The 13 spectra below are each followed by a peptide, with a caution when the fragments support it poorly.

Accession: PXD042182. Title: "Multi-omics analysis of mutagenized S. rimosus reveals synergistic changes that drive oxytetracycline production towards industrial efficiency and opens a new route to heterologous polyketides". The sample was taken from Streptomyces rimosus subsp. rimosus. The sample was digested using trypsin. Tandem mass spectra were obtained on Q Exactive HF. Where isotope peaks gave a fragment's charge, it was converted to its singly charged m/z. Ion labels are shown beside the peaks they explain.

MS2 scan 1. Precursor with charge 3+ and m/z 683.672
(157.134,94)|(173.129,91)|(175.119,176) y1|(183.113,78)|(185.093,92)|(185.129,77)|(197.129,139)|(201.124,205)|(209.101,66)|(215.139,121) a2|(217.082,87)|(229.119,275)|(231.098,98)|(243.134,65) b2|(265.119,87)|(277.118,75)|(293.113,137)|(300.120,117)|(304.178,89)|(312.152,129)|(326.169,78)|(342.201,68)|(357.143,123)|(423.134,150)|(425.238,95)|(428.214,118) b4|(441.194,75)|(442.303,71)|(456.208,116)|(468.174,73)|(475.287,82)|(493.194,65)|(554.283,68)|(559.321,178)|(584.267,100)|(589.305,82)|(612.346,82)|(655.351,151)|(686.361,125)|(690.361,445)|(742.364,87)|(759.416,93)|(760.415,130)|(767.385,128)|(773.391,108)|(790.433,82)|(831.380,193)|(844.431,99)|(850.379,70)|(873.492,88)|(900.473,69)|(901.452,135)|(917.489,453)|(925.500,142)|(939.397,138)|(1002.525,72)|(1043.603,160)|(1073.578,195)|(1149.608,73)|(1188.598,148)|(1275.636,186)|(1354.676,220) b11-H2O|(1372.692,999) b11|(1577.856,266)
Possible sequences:
1) LENAQWFDIVRERGC[+57.0215]R (prob. 55%)

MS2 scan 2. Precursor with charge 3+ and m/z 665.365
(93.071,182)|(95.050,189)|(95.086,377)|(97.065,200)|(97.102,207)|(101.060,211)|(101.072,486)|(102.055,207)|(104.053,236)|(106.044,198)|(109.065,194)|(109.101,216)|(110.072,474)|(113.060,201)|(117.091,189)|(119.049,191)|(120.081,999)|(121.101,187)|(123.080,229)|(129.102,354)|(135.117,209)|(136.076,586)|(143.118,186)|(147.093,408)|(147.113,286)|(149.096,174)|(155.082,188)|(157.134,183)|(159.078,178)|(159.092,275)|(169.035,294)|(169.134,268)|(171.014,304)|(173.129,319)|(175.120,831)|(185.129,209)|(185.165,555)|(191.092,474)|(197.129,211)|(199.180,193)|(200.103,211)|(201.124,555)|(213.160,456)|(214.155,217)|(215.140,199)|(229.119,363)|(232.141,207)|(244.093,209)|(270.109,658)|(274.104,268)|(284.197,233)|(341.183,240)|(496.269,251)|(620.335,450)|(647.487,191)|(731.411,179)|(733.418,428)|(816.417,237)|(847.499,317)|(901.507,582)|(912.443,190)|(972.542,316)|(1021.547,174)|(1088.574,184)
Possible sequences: no peptide assigned

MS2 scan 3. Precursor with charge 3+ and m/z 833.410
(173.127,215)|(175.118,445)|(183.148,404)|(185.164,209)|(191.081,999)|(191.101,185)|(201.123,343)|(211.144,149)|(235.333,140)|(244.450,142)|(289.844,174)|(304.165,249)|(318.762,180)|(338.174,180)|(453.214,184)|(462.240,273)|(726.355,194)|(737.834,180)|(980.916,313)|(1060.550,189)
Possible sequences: not identified

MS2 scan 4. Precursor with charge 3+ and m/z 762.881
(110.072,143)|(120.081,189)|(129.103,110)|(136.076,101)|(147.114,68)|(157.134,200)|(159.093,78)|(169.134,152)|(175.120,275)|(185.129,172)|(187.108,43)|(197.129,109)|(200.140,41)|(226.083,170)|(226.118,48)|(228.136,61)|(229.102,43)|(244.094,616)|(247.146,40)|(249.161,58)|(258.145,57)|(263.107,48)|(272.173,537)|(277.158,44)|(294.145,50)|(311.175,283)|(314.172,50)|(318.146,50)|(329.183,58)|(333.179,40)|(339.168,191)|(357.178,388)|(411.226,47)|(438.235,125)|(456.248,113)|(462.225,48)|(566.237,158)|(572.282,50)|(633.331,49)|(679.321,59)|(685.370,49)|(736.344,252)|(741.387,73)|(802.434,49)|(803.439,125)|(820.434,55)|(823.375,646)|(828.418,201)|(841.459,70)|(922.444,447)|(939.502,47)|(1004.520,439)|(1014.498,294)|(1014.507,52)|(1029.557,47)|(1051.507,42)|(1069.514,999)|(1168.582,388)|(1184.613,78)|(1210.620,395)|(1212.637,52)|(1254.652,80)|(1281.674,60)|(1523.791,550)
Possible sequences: none found

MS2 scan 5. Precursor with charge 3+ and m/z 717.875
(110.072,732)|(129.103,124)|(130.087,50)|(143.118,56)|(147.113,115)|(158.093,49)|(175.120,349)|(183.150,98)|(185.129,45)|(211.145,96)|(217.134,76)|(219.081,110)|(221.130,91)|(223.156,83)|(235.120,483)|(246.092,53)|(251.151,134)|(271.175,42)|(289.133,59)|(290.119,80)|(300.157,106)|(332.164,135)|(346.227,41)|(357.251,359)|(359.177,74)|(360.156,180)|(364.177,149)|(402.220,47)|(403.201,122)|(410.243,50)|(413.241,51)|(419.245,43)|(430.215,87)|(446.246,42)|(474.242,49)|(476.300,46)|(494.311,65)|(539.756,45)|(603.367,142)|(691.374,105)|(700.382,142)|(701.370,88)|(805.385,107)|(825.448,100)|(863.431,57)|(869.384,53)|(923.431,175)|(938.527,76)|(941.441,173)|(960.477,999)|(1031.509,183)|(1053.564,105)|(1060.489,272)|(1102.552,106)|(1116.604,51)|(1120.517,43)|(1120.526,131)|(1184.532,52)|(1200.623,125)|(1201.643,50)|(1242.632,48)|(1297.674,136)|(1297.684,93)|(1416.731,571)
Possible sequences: not identified

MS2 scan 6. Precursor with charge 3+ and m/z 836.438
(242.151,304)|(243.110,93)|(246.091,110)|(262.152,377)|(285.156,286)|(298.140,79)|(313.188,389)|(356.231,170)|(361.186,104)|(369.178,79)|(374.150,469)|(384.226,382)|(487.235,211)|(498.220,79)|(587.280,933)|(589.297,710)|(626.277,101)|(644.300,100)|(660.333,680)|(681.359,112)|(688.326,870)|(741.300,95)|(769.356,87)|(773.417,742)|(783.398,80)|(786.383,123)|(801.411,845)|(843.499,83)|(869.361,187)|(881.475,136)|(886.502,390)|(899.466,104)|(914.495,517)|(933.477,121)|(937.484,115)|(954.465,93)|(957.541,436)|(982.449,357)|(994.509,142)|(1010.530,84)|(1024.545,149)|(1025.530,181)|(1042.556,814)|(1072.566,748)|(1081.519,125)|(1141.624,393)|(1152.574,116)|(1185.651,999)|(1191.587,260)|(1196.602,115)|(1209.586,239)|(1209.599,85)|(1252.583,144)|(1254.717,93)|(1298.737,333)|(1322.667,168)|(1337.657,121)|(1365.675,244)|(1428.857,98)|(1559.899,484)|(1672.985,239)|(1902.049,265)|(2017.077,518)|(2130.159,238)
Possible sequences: unidentified

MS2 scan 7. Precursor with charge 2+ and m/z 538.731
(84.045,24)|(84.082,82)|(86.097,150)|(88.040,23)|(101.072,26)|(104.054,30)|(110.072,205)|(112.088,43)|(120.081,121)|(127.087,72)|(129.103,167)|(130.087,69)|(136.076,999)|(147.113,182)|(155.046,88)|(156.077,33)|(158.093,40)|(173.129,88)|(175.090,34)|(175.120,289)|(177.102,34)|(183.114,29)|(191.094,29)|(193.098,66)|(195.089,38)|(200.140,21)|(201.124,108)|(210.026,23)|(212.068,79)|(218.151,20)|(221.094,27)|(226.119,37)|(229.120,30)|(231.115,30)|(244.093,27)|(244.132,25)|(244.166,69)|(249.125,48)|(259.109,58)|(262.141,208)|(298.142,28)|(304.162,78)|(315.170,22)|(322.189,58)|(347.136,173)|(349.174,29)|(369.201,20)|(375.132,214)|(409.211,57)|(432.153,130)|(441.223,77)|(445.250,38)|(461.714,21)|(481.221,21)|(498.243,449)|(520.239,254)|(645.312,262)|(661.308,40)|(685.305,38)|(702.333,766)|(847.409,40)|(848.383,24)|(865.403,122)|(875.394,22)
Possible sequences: unassigned

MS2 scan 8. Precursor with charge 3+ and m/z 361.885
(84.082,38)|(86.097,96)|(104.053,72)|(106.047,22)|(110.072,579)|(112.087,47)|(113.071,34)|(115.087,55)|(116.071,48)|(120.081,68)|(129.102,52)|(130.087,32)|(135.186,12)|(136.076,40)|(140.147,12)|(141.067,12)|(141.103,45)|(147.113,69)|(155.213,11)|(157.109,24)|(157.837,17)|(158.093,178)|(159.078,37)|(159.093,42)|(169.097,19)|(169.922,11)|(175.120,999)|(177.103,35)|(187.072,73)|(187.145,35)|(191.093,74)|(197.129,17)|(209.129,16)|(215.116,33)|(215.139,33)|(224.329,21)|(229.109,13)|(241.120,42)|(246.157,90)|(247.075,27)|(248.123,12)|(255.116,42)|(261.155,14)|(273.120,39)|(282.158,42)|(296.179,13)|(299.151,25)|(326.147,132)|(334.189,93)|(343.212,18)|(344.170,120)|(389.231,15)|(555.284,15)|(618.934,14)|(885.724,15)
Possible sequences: unassigned

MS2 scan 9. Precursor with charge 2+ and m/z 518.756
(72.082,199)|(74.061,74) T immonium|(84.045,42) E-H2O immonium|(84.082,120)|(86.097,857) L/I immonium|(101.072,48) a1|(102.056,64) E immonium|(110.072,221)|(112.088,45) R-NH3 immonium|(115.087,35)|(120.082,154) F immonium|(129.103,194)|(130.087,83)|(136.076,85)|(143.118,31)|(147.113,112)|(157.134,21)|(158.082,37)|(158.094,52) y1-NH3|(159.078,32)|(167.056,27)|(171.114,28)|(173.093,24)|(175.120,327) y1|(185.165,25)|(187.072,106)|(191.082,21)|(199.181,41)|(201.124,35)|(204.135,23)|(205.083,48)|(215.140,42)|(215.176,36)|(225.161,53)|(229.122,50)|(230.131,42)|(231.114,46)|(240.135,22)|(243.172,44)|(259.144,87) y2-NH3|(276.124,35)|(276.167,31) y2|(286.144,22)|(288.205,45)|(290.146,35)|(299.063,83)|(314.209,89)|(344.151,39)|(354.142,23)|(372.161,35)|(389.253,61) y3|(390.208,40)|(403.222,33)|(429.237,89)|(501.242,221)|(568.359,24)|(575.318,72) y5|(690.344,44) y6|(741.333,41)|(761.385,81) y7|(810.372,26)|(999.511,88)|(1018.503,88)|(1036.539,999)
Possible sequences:
1) QFADGEITR (prob. 90%)
Calculated monoisotopic mass: 1035.4985 Da
Explained intensity: 34%
Order not fixed by the main ion series: Q1-F2, G5-E6

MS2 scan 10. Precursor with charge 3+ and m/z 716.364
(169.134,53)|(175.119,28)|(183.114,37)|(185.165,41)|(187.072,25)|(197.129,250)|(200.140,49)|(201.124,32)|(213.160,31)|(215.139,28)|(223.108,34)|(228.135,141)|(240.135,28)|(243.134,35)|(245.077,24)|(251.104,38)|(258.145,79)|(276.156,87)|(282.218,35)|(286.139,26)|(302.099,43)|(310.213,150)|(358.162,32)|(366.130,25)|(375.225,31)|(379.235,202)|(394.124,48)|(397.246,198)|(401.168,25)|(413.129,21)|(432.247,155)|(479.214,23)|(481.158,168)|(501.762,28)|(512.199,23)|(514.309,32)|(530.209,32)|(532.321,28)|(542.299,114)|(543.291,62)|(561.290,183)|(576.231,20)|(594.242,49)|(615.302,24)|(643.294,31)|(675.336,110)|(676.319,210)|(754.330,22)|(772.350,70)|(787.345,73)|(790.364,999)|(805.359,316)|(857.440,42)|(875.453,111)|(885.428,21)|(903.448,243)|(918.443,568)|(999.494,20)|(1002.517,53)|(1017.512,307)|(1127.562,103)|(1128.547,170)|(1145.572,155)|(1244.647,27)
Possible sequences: no reliable match

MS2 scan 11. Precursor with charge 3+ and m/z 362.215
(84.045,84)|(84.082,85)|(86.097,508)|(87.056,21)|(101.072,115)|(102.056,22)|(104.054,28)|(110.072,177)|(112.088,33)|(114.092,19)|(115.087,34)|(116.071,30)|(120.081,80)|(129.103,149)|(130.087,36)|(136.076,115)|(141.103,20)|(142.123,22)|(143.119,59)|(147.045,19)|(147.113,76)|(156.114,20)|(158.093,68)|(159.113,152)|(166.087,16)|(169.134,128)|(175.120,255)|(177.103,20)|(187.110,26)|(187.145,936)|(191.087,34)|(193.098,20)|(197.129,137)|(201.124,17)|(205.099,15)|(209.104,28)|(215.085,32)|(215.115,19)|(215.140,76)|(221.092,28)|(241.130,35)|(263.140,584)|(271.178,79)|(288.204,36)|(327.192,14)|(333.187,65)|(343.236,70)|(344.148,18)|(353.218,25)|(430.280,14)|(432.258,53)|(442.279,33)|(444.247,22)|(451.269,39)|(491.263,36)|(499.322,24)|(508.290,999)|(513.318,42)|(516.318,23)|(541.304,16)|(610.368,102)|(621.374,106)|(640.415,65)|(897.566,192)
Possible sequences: no peptide assigned

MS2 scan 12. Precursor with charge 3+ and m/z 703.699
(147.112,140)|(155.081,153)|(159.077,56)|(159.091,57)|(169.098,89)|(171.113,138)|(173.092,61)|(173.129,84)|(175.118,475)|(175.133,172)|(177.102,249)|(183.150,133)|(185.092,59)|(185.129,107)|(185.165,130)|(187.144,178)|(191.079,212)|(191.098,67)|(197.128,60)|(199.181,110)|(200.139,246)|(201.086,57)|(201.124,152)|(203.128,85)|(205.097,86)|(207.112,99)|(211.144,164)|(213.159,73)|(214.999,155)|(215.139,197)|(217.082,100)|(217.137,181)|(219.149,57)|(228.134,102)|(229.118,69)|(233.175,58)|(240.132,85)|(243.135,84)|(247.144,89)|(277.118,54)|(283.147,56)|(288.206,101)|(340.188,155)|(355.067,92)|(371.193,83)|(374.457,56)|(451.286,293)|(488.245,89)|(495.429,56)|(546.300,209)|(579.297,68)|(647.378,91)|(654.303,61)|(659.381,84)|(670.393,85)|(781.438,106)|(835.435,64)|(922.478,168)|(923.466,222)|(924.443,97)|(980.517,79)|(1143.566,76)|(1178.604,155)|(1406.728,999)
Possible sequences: none found

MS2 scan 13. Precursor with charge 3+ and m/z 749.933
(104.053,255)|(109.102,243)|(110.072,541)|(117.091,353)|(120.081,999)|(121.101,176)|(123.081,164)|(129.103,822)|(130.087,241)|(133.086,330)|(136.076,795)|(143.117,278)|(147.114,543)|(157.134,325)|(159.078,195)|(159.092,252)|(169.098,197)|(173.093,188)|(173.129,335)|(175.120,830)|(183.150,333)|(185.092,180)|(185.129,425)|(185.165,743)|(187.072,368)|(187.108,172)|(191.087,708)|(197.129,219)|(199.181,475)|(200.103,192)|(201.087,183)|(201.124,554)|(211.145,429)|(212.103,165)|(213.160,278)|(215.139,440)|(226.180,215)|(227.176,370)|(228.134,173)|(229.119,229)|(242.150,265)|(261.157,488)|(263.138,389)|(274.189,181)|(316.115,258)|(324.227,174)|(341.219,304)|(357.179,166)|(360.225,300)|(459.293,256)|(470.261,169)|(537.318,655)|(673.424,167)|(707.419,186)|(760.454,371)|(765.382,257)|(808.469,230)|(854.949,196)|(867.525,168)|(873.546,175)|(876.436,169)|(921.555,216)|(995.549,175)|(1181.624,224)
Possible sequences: unknown